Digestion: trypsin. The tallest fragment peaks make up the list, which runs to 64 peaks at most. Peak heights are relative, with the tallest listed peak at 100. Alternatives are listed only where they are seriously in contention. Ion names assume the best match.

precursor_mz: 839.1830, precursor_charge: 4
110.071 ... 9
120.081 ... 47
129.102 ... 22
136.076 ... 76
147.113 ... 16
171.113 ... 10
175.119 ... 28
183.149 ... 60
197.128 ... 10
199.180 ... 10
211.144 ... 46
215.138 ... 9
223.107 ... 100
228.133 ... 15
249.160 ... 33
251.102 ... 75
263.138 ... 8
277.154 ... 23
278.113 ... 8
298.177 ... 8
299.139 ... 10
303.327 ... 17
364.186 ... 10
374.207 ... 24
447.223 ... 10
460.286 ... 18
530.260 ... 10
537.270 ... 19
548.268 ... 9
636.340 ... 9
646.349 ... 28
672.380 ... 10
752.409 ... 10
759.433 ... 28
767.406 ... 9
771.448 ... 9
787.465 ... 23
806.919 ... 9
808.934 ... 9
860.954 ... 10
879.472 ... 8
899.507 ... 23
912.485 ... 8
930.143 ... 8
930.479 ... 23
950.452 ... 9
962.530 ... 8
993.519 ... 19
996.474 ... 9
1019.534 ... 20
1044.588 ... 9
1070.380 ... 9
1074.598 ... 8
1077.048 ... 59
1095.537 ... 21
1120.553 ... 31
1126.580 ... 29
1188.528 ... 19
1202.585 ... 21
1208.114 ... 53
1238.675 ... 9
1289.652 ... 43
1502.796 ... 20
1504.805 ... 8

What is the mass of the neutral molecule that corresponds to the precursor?
M = (m/z − 1.00728) × 4 = 3352.703 Da.

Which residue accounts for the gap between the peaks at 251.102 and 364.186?
Peak-to-peak difference 113.084; matches leucine or isoleucine (L/I), residue mass 113.084.

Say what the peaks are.
y1 +R: 175.119
y4 +TLA: 460.286
y6 +AD: 646.349
y7 +I: 759.433
y10 +TTI: 1074.598
y14: 1502.796
y17++ +AHI: 912.485
y19++ +DV: 1019.534
y20++ +N[Deamidated]: 1077.048
y21++ +V: 1126.580
y22++ +Y: 1208.114
y23++ +Y: 1289.652
y25+++ +PI: 930.143
b2 +SY: 251.102
b3 +I: 364.186
b4-H2O: 447.223
b5-H2O: 548.268
a2: 223.107
internal VA: 171.113
internal PI-CO: 183.149
internal IT-H2O: 197.128
internal PI: 211.144
internal IT: 215.138
internal YI-CO: 249.160
internal YV: 263.138
internal YI: 277.154
internal PIY: 374.207
internal PIYY: 537.270
internal PIYYV: 636.340
imm(H): 110.071
imm(Y): 136.076
y25+++ 13C: 930.479

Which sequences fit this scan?
SYITTPIYYVN[Deamidated]DVAHIGHAYTTIIADTLAR, 98%